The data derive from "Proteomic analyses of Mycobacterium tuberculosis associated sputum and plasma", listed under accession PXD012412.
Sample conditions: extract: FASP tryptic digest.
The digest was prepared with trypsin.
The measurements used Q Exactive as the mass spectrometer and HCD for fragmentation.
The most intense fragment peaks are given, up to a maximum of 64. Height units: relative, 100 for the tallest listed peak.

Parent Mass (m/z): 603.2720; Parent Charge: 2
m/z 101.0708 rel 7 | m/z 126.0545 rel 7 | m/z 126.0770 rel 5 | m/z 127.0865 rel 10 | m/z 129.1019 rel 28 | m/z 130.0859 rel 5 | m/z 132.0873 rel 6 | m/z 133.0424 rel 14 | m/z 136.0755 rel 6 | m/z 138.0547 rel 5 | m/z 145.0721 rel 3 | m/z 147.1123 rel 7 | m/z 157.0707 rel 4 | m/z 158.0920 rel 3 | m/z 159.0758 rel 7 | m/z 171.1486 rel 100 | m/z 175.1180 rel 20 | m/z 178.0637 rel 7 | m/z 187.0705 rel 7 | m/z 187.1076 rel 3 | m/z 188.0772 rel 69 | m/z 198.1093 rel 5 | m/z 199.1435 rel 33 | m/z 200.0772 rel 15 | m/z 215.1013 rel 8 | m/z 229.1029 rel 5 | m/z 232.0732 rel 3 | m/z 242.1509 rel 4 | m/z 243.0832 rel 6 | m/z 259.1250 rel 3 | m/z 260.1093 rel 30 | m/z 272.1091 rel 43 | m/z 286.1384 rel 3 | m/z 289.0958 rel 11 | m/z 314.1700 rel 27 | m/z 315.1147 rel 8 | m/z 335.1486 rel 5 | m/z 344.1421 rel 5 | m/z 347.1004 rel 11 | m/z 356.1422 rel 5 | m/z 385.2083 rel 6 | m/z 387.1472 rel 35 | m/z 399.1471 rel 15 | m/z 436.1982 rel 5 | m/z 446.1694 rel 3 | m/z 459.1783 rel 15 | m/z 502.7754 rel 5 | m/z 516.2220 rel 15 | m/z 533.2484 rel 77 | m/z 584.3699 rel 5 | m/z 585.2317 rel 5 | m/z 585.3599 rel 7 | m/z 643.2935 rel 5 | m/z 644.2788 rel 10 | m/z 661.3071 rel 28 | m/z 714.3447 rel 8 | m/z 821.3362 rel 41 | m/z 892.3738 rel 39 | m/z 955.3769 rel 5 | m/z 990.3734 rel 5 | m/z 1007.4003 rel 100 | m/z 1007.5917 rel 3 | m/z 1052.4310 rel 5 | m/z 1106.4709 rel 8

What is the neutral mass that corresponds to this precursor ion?
M = (m/z − 1.00728) × 2 = 1204.529 Da.

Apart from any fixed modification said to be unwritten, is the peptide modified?
Yes, the peptide has carbamidomethylation on C5 and carbamidomethylation on C9.

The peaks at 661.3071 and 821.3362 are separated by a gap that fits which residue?
The two peaks differ by 160.0291; this matches cysteine (C) with carbamidomethylation, residue mass 160.0306.

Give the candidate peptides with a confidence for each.
* VVDAC[Carbamidomethyl]QPTC[Carbamidomethyl]R, almost certain

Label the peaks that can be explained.
175.1180 y1
335.1486 y2
436.1982 y3
533.2484 y4
661.3071 y5
821.3362 y6
892.3738 y7
1007.4003 y8
1106.4709 y9
199.1435 b2
314.1700 b3
385.2083 b4
158.0920 y1-NH3
516.2220 y4-NH3
643.2935 y5-H2O
644.2788 y5-NH3
990.3734 y8-NH3
171.1486 a2
159.0758 DA-CO internal
187.0705 DA internal
187.1076 VD-CO internal
215.1013 VD internal
232.0732 AC[Carbamidomethyl] internal
286.1384 VDA internal
289.0958 C[Carbamidomethyl]Q internal
347.1004 DAC[Carbamidomethyl] internal
446.1694 VDAC[Carbamidomethyl] internal
101.0708 imm Q
133.0424 imm C(cam)

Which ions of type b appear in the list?
b2, b3 and b4.

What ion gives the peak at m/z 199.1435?
m/z 199.1435 is assigned as b2, that is, the first 2 residues (VV), charge 1+.